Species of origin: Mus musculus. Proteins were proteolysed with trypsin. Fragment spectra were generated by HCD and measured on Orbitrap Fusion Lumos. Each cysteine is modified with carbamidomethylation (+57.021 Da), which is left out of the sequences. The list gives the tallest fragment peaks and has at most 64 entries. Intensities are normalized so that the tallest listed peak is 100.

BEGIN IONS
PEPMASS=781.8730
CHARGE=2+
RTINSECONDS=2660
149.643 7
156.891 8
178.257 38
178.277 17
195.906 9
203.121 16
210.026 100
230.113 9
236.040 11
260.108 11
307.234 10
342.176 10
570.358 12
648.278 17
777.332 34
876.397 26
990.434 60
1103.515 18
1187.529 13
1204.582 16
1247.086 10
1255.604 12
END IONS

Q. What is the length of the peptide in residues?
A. It contains 13 residues.

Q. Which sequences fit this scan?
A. VMQTLNVEMNNNR 0.99

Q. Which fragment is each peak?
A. 990.434 [y8] | 777.332 [y6] | 876.397 [y7] | 1103.515 [y9] | 648.278 [y5] | 1204.582 [y10] | 203.121 [a2] | 1187.529 [y10-NH3] | 230.113 [int QT]

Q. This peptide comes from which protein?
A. Testicular spindle-associated protein SHCBP1L (Shcbp1l, Q3TTP0), residues 613 to 625.

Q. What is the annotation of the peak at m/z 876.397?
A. That's y7 at m/z 876.397, in other words the last 7 residues (VEMNNNR), charge 1+.

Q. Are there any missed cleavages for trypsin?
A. Missed sites: 0.

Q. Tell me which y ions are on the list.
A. y5, y6, y7, y8, y9 and y10.